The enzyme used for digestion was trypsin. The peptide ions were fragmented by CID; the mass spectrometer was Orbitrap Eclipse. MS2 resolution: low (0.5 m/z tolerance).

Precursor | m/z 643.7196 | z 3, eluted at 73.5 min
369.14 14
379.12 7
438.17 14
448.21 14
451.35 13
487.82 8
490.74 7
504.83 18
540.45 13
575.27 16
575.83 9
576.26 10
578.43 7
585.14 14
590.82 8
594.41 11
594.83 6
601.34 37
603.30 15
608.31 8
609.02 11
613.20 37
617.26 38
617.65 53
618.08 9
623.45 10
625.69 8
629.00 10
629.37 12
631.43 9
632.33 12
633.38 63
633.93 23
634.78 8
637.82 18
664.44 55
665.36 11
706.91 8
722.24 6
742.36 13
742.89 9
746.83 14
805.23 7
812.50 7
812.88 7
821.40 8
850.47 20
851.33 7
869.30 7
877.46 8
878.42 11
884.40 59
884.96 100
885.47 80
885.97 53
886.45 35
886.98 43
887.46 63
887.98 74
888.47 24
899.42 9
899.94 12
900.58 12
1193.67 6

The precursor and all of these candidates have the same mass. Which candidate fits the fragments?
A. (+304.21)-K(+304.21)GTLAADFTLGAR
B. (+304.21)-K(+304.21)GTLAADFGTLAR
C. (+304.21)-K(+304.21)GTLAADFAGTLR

Answer: C
Counting the matched b and y ions gives 10 for A, 10 for B and 12 for C.

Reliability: 99%
Labelled peaks: 448.21 [b3^2+] | 504.83 [b4^2+] | 540.45 [b5^2+] | 575.83 [b6^2+] | 633.38 [b7^2+] | 637.82 [prec-H2O^3+] | 664.44 [y6] | 665.36 [y6 isotope] | 706.91 [b8^2+] | 742.36 [b9^2+] | 812.50 [b11-H2O^2+] | 821.40 [b11^2+] | 850.47 [y8] | 851.33 [y8 isotope] | 878.42 [b12^2+ or b3-NH3]